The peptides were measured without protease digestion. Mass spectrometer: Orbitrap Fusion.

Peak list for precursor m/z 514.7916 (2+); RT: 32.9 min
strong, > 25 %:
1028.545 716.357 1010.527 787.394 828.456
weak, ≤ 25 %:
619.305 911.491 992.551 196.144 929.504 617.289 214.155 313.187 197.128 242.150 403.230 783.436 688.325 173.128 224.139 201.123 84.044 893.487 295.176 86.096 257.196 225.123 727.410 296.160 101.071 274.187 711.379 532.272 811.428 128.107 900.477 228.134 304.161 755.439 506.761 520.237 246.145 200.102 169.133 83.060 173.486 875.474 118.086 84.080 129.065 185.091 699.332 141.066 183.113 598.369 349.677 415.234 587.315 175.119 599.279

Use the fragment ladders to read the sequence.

Precursor record: m/z 514.7916 | charge 2+ | neutral mass 1027.569 Da.

y ions read from the C-terminal end; the starting point is water plus a proton (19.018):
y1 118.086: +99.068 = V
y2 246.145: +128.059 = Q
y(n) 598.369: +352.224 = an unassigned stretch
y(n) 727.410: +129.041 = E
y(n) 828.456: +101.046 = T
y(n) 929.504: +101.048 = T
Step from the final y ion to the whole peptide (MH+): 99.07 = V

The b ions, taken from the N-terminus, build up from a proton (1.007):
b2 201.123: +200.116 = possibly L/I + S, or T + V
b(n) 587.315: +386.192 = an unassigned stretch
b(n) 783.436: +196.121 = possibly P + V
b(n) 911.491: +128.055 = Q
Going from the last b ion to the whole peptide (MH+ minus water): 99.07 = V

Between the cleavages of b 587.315 and y 598.369, by the precursor mass: 156.10 = R

What the steps support is VTTER[gap 196.121]QV; they leave the rest open.

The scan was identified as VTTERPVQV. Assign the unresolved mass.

196.121 Da is PV, whose residues add up to 196.121.
The whole peptide comes to 1027.566 Da, against 1027.569 measured.

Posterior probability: 99%
Fragment ions: 84.044 E-H2O immonium | 101.071 Q immonium | 118.086 y1 | 173.128 a2 | 183.113 b2-H2O | 201.123 b2 | 228.134 y2-H2O | 246.145 y2 | 587.315 b5 | 598.369 y5 | 727.410 y6 | 755.439 a7 | 783.436 b7 | 811.428 y7-NH3 | 828.456 y7 | 893.487 b8-H2O | 911.491 b8 | 929.504 y8
Probably mixed in: QLAPSEERV, charge 2, m/z 514.77; its peaks: 242.150 b2 | 274.187 y2 | 313.187 b3 | 403.230 y3 | 532.272 y4 | 619.305 y5 | 716.357 y6 | 787.394 y7 | 900.477 y8